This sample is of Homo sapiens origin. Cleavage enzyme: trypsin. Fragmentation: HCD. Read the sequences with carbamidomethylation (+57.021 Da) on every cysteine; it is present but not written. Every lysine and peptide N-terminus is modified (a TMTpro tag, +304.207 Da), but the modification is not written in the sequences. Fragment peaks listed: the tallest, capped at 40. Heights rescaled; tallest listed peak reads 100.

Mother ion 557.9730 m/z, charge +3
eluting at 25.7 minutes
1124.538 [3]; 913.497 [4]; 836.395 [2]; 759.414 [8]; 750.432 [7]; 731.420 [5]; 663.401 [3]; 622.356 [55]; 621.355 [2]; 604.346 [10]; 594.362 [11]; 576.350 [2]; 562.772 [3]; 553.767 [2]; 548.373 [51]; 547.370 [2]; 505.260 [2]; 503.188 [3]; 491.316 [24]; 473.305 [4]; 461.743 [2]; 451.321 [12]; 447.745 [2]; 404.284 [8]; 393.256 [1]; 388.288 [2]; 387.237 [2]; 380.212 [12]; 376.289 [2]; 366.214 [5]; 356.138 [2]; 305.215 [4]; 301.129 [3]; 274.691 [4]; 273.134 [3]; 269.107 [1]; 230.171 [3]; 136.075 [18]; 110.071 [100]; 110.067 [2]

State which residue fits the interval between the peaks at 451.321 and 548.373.
Between the peaks lies a gap of 97.052, matching proline (P), for which the residue mass is 97.053.

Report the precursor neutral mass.
1670.897 Da [(m/z − 1.00728) × 3].

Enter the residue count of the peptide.
9 residues.

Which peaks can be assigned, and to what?
m/z 110.07: imm H
m/z 622.36: b3
m/z 548.37: y2
m/z 491.32: b2
m/z 136.08: imm Y
m/z 380.21: b4(2+)
m/z 451.32: y1
m/z 594.36: a3
m/z 604.35: b3-18
m/z 404.28: b1
m/z 759.41: b4
m/z 750.43: y4
m/z 731.42: a4
m/z 305.22: intact tag
m/z 473.31: b2-18
m/z 274.69: y2(2+)
m/z 913.50: y5
m/z 562.77: b7(2+)
m/z 663.40: y3
m/z 503.19: internal HYSD
m/z 301.13: internal HY
m/z 1124.54: b7
m/z 273.13: internal HY-28
m/z 376.29: a1
m/z 356.14: internal SMH
m/z 461.74: b5(2+)
m/z 505.26: b6(2+)
m/z 553.77: b7-18(2+)
m/z 269.11: internal MH

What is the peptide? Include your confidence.
VSMHYSDPK
Posterior probability: 0.99